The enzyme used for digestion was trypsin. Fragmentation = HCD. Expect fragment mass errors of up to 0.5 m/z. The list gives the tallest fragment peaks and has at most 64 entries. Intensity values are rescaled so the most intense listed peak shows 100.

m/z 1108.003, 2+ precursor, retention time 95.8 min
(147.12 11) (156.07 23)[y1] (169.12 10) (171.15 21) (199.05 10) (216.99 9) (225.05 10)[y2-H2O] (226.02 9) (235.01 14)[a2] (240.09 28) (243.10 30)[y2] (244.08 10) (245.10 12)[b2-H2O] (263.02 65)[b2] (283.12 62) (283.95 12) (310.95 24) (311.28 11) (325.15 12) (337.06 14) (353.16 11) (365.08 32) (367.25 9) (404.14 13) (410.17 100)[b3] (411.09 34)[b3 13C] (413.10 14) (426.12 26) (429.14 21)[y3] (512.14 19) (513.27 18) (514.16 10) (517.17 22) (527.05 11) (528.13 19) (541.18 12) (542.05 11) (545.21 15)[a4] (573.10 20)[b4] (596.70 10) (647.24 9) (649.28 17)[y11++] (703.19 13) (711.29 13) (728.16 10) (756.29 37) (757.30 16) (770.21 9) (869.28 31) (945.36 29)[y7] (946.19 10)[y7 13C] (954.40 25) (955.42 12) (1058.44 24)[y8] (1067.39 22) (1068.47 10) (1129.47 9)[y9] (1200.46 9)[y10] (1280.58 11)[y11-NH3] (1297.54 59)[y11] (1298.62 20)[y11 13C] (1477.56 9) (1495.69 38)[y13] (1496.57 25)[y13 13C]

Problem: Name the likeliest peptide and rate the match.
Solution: FDFYFPTPAALC[Carbamidomethyl]NEIWSH, probability 0.99

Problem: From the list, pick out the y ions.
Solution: y1, y2, y3, y7, y8, y9, y10, y11 and y13.

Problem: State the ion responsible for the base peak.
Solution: m/z 410.17 is labelled b3, which refers to the first 3 residues (FDF), charge 1+.